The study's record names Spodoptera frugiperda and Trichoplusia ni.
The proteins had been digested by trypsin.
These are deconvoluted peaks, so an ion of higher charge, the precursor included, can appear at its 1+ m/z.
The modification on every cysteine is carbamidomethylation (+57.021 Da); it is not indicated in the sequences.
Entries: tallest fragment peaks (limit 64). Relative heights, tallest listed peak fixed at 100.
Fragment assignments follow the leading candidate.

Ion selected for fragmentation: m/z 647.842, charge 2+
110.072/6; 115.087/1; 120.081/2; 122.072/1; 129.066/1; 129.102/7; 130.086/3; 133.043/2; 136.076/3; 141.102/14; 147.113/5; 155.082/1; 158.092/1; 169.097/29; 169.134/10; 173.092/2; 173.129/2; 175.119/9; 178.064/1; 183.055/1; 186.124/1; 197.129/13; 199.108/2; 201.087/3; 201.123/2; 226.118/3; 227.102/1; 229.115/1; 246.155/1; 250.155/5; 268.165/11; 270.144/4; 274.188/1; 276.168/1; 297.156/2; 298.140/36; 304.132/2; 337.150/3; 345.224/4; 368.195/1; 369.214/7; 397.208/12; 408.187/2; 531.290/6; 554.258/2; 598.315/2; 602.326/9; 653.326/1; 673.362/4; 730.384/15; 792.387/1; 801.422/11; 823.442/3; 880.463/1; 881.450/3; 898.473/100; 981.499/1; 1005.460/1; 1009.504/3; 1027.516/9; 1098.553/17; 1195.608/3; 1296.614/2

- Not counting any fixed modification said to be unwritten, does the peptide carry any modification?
  The answer is no.

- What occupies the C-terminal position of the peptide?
  That is arginine (R).

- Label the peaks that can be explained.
  129.066,int. AG
141.102,int. PA-CO
158.092,y1-NH3
169.097,int. PA
169.134,a2
173.092,int. AE-CO
175.119,y1
197.129,b2
199.108,int. EP-CO
201.087,int. AE
226.118,int. PAG
227.102,int. EP
246.155,y2
250.155,b3-H2O
268.165,b3
297.156,int. PAGA
298.140,int. PAE
345.224,y3
368.195,int. PAGAA
369.214,a4
397.208,b4
531.290,y5
602.326,y6
673.362,y7
730.384,y8
801.422,y9
880.463,y10-H2O
881.450,y10-NH3
898.473,y10
1009.504,y11-H2O
1027.516,y11
1098.553,y12
1195.608,y13

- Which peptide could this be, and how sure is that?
  VPAEPAGAAGEVAR (almost certain, 99%)